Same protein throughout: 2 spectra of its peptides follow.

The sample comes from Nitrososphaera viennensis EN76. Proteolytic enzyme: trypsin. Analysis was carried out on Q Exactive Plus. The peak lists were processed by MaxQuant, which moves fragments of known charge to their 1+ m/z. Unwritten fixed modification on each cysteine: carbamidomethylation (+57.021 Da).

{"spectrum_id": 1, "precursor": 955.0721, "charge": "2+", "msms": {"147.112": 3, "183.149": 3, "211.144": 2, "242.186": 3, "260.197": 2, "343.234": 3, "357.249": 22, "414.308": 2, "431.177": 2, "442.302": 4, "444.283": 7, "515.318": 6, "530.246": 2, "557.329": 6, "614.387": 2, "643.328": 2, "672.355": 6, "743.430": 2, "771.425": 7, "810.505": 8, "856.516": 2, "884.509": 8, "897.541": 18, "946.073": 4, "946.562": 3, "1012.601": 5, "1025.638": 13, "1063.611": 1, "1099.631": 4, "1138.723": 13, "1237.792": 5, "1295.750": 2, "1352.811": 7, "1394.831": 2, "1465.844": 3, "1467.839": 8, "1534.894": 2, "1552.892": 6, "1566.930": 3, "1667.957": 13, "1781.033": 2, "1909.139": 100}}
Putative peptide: KITVDDVLKSPVVASPLK
Match confidence: 99%
Annotation: y1+ = 147.11 | y2+ = 260.20 | y3+ = 357.25 | y4+ = 444.28 | y5+ = 515.32 | y6+ = 614.39 | y8+ = 810.51 | y9+ = 897.54 | y10+ = 1025.64 | y11+ = 1138.72 | y12+ = 1237.79 | y13+ = 1352.81 | y14+ = 1467.84 | y16+ = 1667.96 | y17+ = 1781.03 | b2+ = 242.19 | b3+ = 343.23 | b4+ = 442.30 | b5+ = 557.33 | b6+ = 672.36 | b7+ = 771.43 | b8+ = 884.51 | b9+ = 1012.60 | b10+ = 1099.63 | b12+ = 1295.75 | b13+ = 1394.83 | b15+ = 1552.89 | b15-H2O+ = 1534.89 | a4+ = 414.31 | a7+ = 743.43 | a8+ = 856.52 | p-H2O++ = 946.07 | p-NH3++ = 946.56 | p+ = 1909.14 | PL-CO internal = 183.15 | PL internal = 211.14 | TVDD internal = 431.18

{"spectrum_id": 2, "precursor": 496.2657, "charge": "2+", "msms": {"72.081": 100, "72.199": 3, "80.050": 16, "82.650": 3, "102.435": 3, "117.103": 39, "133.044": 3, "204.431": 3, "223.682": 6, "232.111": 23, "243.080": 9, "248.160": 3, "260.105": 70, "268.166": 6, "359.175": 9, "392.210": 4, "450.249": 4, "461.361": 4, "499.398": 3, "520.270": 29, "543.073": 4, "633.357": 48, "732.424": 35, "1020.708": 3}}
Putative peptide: VCVLGAGSTK
Match confidence: 99%
Annotation: y2+ = 248.16 | y4+ = 392.21 | y6+ = 520.27 | y7+ = 633.36 | y8+ = 732.42 | b2+ = 260.11 | b3+ = 359.18 | a2+ = 232.11 | immonium V = 72.08 | immonium C(cam) = 133.04

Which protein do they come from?
Acetoacetyl-CoA thiolase (NVIE_020330, A0A060HM92).

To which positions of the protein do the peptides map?
VCVLGAGSTK (5-14), KITVDDVLKSPVVASPLK (186-203).

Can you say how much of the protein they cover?
7% of the protein: 28 of 388 residues.